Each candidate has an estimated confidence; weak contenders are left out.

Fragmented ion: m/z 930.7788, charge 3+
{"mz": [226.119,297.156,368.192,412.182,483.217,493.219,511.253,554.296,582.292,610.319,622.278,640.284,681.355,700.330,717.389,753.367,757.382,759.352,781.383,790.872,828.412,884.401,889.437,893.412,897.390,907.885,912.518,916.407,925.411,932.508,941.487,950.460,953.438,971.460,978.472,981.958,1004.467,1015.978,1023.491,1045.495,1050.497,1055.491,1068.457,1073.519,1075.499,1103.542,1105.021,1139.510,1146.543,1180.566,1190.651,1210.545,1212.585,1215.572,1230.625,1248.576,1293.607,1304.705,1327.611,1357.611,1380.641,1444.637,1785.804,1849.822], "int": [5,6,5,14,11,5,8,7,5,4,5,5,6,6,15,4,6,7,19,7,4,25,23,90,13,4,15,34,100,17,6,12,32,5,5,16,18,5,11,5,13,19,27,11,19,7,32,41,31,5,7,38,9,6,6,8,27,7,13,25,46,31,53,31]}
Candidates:
1. APQADVVFLPGNHSFAADGDSTAM[+15.9949]ISR | 0.99
Mods: oxidation on M24; Elemental formula: C120H184N34O41S; Error: +2.4 ppm; Explained intensity: 74%; Backbone bonds with an ion: 14 of 26; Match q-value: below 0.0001; Residues whose order the peaks leave open: A1-Q3, P10-H13, G19-D20, S21-R27
Fragment annotation: int(PQ) = 226.12, b3 = 297.16, b4 = 368.19, int(PQAD) = 412.18, b5 = 483.22, int(PGNHS) = 493.22, int(PQADV) = 511.25, a6 = 554.30, b6 = 582.29, int(PQADVV) = 610.32, int(PGNHSF) = 640.28, b7 = 681.36, y7-CH4SO = 717.39, y7 = 781.38, b8 = 828.41, y9-CH4SO = 889.44, y18-CH4SO^2 = 893.41, y18-H2O^2 = 916.41, y18^2 = 925.41, y9 = 953.44, y19^2 = 981.96, y10-CH4SO = 1004.47, y20-CH4SO^2 = 1023.49, y20^2 = 1055.49, y10 = 1068.46, y11-CH4SO = 1075.50, y21^2 = 1105.02, y11 = 1139.51, y12-CH4SO = 1146.54, y12 = 1210.55, y13-CH4SO = 1293.61, y13 = 1357.61, y14-CH4SO = 1380.64, y14 = 1444.64, y18 = 1849.82

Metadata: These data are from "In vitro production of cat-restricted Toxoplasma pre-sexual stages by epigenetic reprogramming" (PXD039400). Species in the dataset: Homo sapiens and Toxoplasma gondii RH. The sample: strain: RH AP2XII-1 mAID / AP2XI-2 mAID; material: infected human foreskin fibroblast cells; genotype: AP2XII-1 and AP2XI-2 conditional double knockdown (auxin-inducible degron); treatment: indole-3-acetic acid (AP2 depletion); time: 48 h; medium: DMEM with 10% fetal bovine serum. The protease here was trypsin. The instrument in this experiment was Q Exactive HF.